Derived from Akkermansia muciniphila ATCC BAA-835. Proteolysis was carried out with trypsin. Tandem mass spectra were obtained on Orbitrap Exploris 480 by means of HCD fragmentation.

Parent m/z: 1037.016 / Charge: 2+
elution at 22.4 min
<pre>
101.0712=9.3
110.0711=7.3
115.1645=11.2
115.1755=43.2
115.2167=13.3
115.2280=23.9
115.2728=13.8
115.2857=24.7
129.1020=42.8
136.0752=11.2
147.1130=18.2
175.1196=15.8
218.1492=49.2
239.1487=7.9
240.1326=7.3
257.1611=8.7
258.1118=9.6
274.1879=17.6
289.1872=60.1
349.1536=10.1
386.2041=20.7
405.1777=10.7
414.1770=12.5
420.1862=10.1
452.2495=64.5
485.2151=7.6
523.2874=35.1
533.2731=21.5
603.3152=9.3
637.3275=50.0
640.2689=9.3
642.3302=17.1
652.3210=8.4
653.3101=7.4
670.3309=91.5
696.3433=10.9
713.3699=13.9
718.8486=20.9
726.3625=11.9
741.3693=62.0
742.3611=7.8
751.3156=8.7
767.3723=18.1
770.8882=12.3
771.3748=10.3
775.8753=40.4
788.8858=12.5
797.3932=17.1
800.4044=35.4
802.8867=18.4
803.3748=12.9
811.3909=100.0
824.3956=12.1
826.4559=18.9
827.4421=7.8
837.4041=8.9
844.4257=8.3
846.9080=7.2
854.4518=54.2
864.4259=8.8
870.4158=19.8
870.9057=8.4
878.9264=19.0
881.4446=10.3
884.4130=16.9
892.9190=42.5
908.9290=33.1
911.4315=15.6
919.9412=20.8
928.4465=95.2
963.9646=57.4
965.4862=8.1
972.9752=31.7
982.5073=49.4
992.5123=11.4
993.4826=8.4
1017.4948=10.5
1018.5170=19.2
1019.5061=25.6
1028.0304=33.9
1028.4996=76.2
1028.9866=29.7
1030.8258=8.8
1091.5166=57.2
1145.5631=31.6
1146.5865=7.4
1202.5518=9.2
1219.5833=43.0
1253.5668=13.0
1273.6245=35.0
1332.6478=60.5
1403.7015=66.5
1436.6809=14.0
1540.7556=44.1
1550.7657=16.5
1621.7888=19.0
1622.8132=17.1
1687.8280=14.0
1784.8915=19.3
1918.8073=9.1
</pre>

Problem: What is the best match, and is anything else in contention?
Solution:
1) KQEFHALQYQYNAYAAK (99%)

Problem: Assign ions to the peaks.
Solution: 101.07 -> imm. Q; 110.07 -> imm. H; 129.10 -> y1-H2O; 136.08 -> imm. Y; 147.11 -> y1; 218.15 -> y2; 239.15 -> b2-H2O; 240.13 -> b2-NH3; 257.16 -> b2; 289.19 -> y3; 349.15 -> int YNA; 386.20 -> b3; 405.18 -> int QEF; 414.18 -> int EFH; 420.19 -> int QYQ; 452.25 -> y4; 485.22 -> int EFHA; 523.29 -> y5; 533.27 -> b4; 637.33 -> y6; 652.32 -> b5-H2O; 653.31 -> b5-NH3; 670.33 -> b5; 713.37 -> a6; 718.85 -> b11^2; 741.37 -> b6; 767.37 -> b12-NH3^2; 770.89 -> y13^2; 775.88 -> b12^2; 800.40 -> y7; 802.89 -> b13-NH3^2; 811.39 -> b13^2; 826.46 -> a7; 844.43 -> y14^2; 854.45 -> b7; 884.41 -> b14-NH3^2; 892.92 -> b14^2; 908.93 -> y15^2; 911.43 -> y8-NH3; 919.94 -> b15-NH3^2; 928.45 -> y8; 963.96 -> b16^2; 965.49 -> b8-NH3; 972.98 -> y16^2; 982.51 -> b8; 1028.50 -> precursor-NH3^2; 1091.52 -> y9; 1145.56 -> b9; 1202.55 -> y10-NH3; 1219.58 -> y10; 1273.62 -> b10; 1332.65 -> y11; 1403.70 -> y12; 1436.68 -> b11; 1540.76 -> y13; 1550.77 -> b12; 1621.79 -> b13; 1687.83 -> y14

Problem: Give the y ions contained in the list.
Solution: y1, y2, y3, y4, y5, y6, y7, y8, y9, y10, y11, y12, y13, y14, y15 and y16.